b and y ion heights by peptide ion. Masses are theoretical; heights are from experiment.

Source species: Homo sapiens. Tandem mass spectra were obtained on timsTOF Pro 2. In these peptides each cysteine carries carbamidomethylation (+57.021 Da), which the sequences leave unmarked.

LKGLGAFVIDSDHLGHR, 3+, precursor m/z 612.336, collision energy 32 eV
[299.208, 346] <b(3)>
[369.199, 567] <y(3)>
[411.204, 327] <y(7)++>
[412.292, 461] <b(4)>
[469.313, 332] <b(5)>
[482.283, 392] <y(4)>
[525.260, 447] <y(9)++>
[551.319, 323] <b(11)++>
[619.342, 770] <y(5)>
[683.847, 1000] <y(12)++>
[712.357, 811] <y(13)++>
[734.369, 977] <y(6)>
[768.900, 111] <y(14)++>
[797.410, 682] <y(15)++>
[821.401, 516] <y(7)>
[936.428, 396] <y(8)>
[1049.512, 498] <y(9)>
[1148.581, 530] <y(10)>

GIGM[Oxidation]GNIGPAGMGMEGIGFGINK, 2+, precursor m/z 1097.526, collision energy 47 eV
[431.261, 1000] <y(4)>
[635.351, 615] <y(6)>
[659.318, 833] <b(7)>
[716.340, 737] <b(8)>
[934.499, 404] <y(9)>
[941.451, 744] <b(11)>
[1535.734, 474] <y(16)>

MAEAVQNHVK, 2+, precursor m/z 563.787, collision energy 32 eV
[625.342, 571] <y(5)>
[724.410, 786] <y(6)>
[795.447, 557] <y(7)>
[924.490, 1000] <y(8)>
[995.527, 943] <y(9)>

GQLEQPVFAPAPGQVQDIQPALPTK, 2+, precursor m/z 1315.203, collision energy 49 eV
[345.213, 497] <y(3)>
[556.273, 1000] <b(5)>
[626.387, 709] <y(6)>
[653.325, 761] <b(6)>
[752.394, 71] <b(7)>
[899.462, 793] <b(8)>
[970.499, 542] <b(9)>
[1337.742, 187] <y(12)>
[1659.906, 323] <y(16)>

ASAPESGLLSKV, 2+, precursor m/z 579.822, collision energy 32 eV
[333.213, 454] <y(3)>
[446.297, 773] <y(4)>
[600.262, 417] <b(7)>
[616.403, 1000] <y(6)>
[703.435, 711] <y(7)>
[713.346, 557] <b(8)>
[826.430, 278] <b(9)>
[832.477, 536] <y(8)>
[929.530, 546] <y(9)>
[1000.567, 335] <y(10)>
[1041.557, 608] <b(11)>

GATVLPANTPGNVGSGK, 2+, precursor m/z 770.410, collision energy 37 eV
[329.182, 323] <b(4)>
[348.188, 374] <y(4)>
[442.266, 397] <b(5)>
[447.256, 208] <y(5)>
[539.319, 306] <b(6)>
[610.356, 217] <b(7)>
[618.321, 208] <y(7)>
[715.373, 318] <y(8)>
[724.399, 348] <b(8)>
[816.421, 143] <y(9)>
[825.446, 110] <b(9)>
[930.464, 217] <y(10)>
[1001.501, 156] <y(11)>
[1098.554, 1000] <y(12)>
[1192.632, 304] <b(13)>
[1211.638, 103] <y(13)>
[1310.706, 154] <y(14)>

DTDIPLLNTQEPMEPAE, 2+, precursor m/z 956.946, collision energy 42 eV
[316.150, 929] <y(3)>
[332.109, 752] <b(3)>
[445.193, 348] <y(4)>
[542.246, 590] <b(5)>
[655.330, 443] <b(6)>
[673.286, 505] <y(6)>
[802.329, 1000] <y(7)>
[1031.435, 467] <y(9)>
[1111.563, 257] <b(10)>
[1145.478, 86] <y(10)>
[1240.606, 295] <b(11)>
[1597.741, 295] <b(14)>

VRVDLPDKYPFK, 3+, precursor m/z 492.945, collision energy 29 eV
[470.272, 731] <b(4)>
[504.282, 1000] <y(8)++>
[543.801, 491] <b(9)++>
[554.297, 386] <y(4)>
[583.356, 421] <b(5)>
[795.436, 702] <b(7)>
[797.419, 474] <y(6)>
[894.472, 363] <y(7)>

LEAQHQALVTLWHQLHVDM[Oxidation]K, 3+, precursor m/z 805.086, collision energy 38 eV
[294.148, 322] <y(2)>
[354.177, 383] <b(6)++>
[442.230, 409] <b(4)>
[495.772, 417] <b(9)++>
[508.244, 561] <y(4)>
[512.256, 1000] <y(8)++>
[579.289, 678] <b(5)>
[605.295, 413] <y(9)++>
[645.302, 402] <y(5)>
[695.878, 504] <b(12)++>
[707.347, 288] <b(6)>
[712.361, 326] <y(11)++>
[758.387, 117] <y(6)>
[764.407, 564] <b(13)++>
[778.384, 273] <b(7)>
[818.437, 545] <y(13)++>
[853.956, 348] <y(14)++>
[884.978, 489] <b(15)++>
[891.468, 356] <b(8)>
[917.985, 466] <y(15)++>
[953.508, 398] <b(16)++>
[986.515, 375] <y(16)++>
[1003.042, 424] <b(17)++>
[1023.504, 186] <y(8)>
[1050.544, 439] <y(17)++>
[1060.555, 307] <b(18)++>
[1086.063, 667] <y(18)++>
[1091.584, 269] <b(10)>
[1134.073, 352] <b(19)++>
[1150.584, 530] <y(19)++>
[1209.583, 151] <y(9)>
[1390.748, 364] <b(12)>

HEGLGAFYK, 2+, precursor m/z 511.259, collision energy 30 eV
[267.109, 1000] <b(2)>
[310.176, 747] <y(2)>
[324.130, 423] <b(3)>
[437.214, 642] <b(4)>
[457.245, 675] <y(3)>
[494.236, 646] <b(5)>
[565.273, 570] <b(6)>
[585.303, 800] <y(5)>
[698.387, 517] <y(6)>
[712.341, 698] <b(7)>
[755.409, 532] <y(7)>
[875.405, 683] <b(8)>
[884.451, 551] <y(8)>

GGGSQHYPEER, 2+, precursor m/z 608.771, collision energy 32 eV
[524.221, 839] <b(6)>
[687.285, 1000] <b(7)>
[693.320, 793] <y(5)>
[830.379, 385] <y(6)>
[913.380, 558] <b(9)>

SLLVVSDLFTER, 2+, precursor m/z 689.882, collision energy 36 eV
[201.123, 379] <b(2)>
[304.162, 461] <y(2)>
[314.207, 854] <b(3)>
[413.276, 539] <b(4)>
[552.278, 496] <y(4)>
[665.362, 487] <y(5)>
[780.389, 453] <y(6)>
[867.421, 754] <y(7)>
[966.489, 1000] <y(8)>
[1065.557, 552] <y(9)>
[1178.642, 715] <y(10)>